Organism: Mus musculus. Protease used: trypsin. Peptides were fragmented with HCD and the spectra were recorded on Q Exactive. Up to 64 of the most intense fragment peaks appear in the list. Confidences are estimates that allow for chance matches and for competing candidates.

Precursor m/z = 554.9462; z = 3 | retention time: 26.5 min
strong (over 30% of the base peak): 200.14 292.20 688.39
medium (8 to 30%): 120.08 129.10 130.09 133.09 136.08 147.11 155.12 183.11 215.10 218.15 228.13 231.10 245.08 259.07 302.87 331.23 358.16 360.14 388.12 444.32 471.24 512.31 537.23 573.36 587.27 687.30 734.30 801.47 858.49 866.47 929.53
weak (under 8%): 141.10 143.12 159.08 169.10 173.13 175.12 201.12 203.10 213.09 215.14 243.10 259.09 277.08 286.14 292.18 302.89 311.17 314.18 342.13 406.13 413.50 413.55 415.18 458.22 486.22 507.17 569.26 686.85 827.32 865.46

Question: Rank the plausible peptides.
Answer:
1. NLTEEM[+15.9949]AGLDEIIAK, 0.99

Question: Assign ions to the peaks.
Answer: 129.10 -> y_1-H2O | 130.09 -> y_1-NH3 | 147.11 -> y_1 | 200.14 -> a_2 | 201.12 -> y_2-NH3 | 218.15 -> y_2 | 228.13 -> b_2 | 286.14 -> internal-GLD | 311.17 -> b_3-H2O | 331.23 -> y_3 | 342.13 -> internal-TEE-H2O | 358.16 -> internal-LDE | 360.14 -> internal-TEE | 388.12 -> internal-EEM[+15.9949]-H2O | 406.13 -> internal-EEM[+15.9949] | 415.18 -> internal-GLDE | 444.32 -> y_4 | 458.22 -> b_4 | 471.24 -> internal-LDEI | 507.17 -> internal-TEEM[+15.9949] | 569.26 -> b_5-H2O | 573.36 -> y_5 | 587.27 -> b_5 | 688.39 -> y_6 | 734.30 -> b_6 | 801.47 -> y_7 | 858.49 -> y_8 | 929.53 -> y_9

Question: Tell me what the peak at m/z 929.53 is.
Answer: The peak at m/z 929.53 belongs to y_9, i.e. the last 9 residues (AGLDEIIAK), charge 1+.

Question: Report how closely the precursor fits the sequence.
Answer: Calculated m/z 554.9467 implies an error of -0.9 ppm.

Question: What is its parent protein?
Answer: Myosin-6 (Myh6, Q02566), residues 979 to 993.

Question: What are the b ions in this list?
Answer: b2, b4, b5 and b6.